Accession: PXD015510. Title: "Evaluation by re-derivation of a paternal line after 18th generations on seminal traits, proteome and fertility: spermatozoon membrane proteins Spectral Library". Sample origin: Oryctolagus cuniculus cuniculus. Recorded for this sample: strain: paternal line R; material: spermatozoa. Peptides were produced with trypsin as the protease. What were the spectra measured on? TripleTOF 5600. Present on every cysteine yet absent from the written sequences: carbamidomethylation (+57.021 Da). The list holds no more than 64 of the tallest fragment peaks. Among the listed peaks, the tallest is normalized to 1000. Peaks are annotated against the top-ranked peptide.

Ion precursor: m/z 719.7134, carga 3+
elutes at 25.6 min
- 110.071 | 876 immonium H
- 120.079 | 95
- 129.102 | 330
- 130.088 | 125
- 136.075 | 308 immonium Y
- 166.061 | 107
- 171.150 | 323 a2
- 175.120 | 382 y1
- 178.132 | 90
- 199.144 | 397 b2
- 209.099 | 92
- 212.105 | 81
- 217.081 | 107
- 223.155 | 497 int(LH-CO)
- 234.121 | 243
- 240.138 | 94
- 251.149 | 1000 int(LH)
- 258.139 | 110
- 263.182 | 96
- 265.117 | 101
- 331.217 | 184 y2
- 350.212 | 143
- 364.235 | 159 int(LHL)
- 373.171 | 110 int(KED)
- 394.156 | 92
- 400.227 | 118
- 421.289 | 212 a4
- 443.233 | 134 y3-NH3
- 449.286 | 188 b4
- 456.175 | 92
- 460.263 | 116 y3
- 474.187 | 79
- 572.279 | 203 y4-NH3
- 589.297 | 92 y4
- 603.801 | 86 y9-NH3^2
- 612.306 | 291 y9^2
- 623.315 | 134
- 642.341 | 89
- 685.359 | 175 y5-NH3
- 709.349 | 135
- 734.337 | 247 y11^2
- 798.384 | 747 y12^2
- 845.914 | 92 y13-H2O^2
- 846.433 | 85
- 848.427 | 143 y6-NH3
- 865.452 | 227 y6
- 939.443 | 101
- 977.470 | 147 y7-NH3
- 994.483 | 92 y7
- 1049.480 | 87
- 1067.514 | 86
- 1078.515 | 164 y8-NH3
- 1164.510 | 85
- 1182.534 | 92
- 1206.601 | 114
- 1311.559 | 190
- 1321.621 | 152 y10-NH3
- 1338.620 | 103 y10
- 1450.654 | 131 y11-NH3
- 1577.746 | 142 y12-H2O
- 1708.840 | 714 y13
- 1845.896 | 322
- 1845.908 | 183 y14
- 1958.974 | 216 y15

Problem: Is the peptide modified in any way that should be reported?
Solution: No, none.

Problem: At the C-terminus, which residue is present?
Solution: The residue is arginine (R).

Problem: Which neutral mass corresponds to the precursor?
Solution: 2156.118 Da. Working: subtract the proton mass 1.00728 from the m/z, then multiply by 3.

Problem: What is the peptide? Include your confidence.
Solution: VVLHLKEDQTEYLEERR
Probability correct: 99%